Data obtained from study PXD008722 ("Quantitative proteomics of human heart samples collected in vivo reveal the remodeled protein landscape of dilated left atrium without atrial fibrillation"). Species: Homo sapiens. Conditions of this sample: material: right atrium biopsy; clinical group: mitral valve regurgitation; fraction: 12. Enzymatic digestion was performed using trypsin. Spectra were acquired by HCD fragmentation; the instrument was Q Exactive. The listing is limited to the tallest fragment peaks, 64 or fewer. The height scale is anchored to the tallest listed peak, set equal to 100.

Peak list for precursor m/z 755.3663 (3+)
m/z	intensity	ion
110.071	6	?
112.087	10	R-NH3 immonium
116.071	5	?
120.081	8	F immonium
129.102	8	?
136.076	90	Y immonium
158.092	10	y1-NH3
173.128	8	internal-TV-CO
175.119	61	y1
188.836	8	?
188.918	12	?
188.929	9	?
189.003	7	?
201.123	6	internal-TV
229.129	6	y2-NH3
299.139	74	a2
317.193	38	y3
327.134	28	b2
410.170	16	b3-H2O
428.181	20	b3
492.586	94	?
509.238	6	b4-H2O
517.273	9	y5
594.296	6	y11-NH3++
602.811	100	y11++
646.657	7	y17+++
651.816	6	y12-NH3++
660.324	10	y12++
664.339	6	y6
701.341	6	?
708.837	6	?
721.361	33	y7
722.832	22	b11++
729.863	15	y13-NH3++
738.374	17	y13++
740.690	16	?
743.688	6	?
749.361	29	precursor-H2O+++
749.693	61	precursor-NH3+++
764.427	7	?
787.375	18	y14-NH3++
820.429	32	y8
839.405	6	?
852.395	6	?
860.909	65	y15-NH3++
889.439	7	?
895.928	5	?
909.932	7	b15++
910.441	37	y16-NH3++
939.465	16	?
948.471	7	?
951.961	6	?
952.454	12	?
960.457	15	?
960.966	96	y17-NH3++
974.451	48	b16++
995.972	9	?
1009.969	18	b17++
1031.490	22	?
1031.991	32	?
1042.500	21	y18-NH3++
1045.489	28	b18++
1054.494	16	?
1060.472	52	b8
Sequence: YYTVFDRDNNRVGFAEAAR, 99%
PTMs: none; Formula: C100H146N30O31; Calculated monoisotopic mass: 2263.0770 Da; Precursor error: +0.0 ppm; Share of listed intensity explained: 76%; Protein: Cathepsin D (CTSD, P07339); Position in protein: 393-411; Species: Homo sapiens; Neutral mass: 2263.077 Da; Residues whose order the peaks leave open: V4-D6, N9-R11